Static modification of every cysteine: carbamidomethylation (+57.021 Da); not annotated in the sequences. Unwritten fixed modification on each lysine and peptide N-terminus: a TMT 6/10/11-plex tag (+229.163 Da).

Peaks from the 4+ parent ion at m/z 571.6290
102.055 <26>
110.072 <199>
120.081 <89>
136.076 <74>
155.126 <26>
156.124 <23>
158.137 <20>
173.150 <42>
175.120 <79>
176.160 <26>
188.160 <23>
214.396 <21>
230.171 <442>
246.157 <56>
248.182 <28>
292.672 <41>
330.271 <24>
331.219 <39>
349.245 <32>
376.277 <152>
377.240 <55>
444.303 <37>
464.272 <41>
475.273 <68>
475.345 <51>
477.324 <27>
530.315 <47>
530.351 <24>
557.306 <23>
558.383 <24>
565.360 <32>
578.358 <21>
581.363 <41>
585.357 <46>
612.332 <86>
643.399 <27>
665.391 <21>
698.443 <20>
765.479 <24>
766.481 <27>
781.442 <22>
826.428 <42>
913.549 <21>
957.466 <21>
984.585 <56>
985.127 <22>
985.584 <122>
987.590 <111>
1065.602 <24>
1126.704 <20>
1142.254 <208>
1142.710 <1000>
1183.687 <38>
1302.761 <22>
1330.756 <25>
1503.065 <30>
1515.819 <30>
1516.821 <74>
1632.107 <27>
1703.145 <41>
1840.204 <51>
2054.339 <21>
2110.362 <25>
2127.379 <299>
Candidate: TIHAELSKLVKK, fairly high
Modified residues: only the fixed ones
Formula: C94[13C]16H191N21[15N]4O25
Calculated monoisotopic mass: 2282.4861 Da
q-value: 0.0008
Precursor neutral mass: 2282.487 Da
Stretches of unproven order: L6-K11
Interpreted peaks:
102.055	imm(E)
110.072	imm(H)
230.171	cleaved tag
331.219	b(1)
376.277	y(1)
444.303	b(2)
581.363	b(3)
781.442	b(5)
1142.254	precursor++
1503.065	y(7)
1632.107	y(8)
1703.145	y(9)
1840.204	y(10)

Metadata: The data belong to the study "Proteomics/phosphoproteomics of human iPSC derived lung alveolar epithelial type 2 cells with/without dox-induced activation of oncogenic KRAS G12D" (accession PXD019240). The sample originates from Homo sapiens. The sample: strain: iPSC line with NKX2-1 GFP and SFTPC tdTomato reporters; material: iPSC-derived alveolar epithelial type 2 cells; genotype: doxycycline-inducible KRAS G12D in AAVS1; extract: whole proteome; tmt mix: doxycycline vs vehicle. Proteolysis was carried out with trypsin. Acquired on Q Exactive HF-X. These are deconvoluted peaks, so an ion of higher charge, the precursor included, can appear at its 1+ m/z.